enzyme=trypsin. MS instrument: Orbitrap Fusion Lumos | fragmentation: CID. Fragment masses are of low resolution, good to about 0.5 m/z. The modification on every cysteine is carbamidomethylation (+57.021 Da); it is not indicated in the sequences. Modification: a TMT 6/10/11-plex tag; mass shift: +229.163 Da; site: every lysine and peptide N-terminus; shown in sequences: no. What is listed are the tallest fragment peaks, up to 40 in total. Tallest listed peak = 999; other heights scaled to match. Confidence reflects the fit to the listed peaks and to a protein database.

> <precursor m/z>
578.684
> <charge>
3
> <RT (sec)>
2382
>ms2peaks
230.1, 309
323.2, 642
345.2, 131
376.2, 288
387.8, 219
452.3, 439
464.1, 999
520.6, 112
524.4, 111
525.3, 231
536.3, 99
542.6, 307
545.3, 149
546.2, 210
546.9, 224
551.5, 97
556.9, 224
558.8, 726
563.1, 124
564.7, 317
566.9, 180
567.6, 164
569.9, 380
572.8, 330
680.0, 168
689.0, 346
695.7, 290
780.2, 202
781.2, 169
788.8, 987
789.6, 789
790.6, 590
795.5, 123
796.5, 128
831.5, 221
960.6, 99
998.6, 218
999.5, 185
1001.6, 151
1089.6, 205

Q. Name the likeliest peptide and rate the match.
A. DKEEEIRK (0.95)

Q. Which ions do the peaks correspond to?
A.
323.2: y3++
345.2: b1
376.2: y1
387.8: y4++
452.3: y5++
464.1: y7+++
536.3: b5-H2O++
545.3: b5++
572.8: precursor-H2O+++
680.0: b7++
695.7: y7++
831.5: b3
960.6: b4
1089.6: b5